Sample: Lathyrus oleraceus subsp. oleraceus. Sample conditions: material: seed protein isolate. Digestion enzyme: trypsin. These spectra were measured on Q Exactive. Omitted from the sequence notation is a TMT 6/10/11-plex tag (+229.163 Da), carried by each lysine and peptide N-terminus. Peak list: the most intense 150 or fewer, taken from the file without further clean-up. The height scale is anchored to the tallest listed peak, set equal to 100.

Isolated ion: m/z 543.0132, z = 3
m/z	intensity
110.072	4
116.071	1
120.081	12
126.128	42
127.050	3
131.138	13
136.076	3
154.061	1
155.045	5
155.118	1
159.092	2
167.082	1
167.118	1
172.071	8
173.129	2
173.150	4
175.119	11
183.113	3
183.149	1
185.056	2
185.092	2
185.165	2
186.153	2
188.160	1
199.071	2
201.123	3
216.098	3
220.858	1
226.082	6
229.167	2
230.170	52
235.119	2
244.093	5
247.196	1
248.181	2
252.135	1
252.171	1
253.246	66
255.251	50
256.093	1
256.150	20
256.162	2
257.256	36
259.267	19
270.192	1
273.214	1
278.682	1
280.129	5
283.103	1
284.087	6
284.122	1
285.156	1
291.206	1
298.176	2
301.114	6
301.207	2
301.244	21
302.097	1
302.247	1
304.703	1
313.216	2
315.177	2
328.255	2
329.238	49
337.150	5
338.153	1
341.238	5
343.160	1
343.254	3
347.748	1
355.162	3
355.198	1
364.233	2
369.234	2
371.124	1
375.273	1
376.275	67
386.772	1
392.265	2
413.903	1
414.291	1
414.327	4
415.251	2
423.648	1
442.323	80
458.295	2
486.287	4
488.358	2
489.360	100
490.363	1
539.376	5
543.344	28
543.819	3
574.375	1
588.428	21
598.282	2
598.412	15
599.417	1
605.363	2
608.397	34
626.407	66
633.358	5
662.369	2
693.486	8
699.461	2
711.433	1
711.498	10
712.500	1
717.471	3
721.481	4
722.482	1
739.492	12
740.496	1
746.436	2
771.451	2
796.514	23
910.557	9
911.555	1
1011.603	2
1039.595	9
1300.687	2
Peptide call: VLPSIGNEVLK 99%
Modified residues: only the fixed ones | Formula: C69[13C]8H133N15[15N]2O20 | Precursor mass error: +3.4 ppm | Cleavages seen: 10 of 10 | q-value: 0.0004 | Measured neutral mass: 1626.018 Da | Order not fixed by the main ion series: none
Peak annotations: 376.275 -> y1, 489.360 -> y2, 588.428 -> y3, 717.471 -> y4, 329.238 -> b1, 442.323 -> b2, 539.376 -> b3, 626.407 -> b4, 739.492 -> b5, 796.514 -> b6, 910.557 -> b7, 1039.595 -> b8, 699.461 -> y4-H2O, 608.397 -> b4-H2O, 721.481 -> b5-H2O, 301.244 -> a1, 414.327 -> a2, 598.412 -> a4, 711.498 -> a5, 1011.603 -> a8, 167.082 -> PS-H2O internal, 172.071 -> GN internal, 173.129 -> SI-CO internal, 183.113 -> SI-H2O internal, 185.092 -> PS internal, 201.123 -> SI internal, 216.098 -> NE-CO internal, 226.082 -> NE-H2O internal, 244.093 -> NE internal, 283.103 -> GNE-H2O internal, 285.156 -> IGN internal, 298.176 -> LPS internal, 301.114 -> GNE internal, 343.160 -> NEV internal, 355.198 -> PSIG internal, 598.282 -> PSIGNE internal, 230.170 -> tag ion, 126.128 -> reporter ion, 131.138 -> reporter ion, 302.247 -> a1 isotope, 490.363 -> y2 isotope, 599.417 -> a4 isotope, 712.500 -> a5 isotope, 722.482 -> b5-H2O isotope, 740.496 -> b5 isotope, 911.555 -> b7 isotope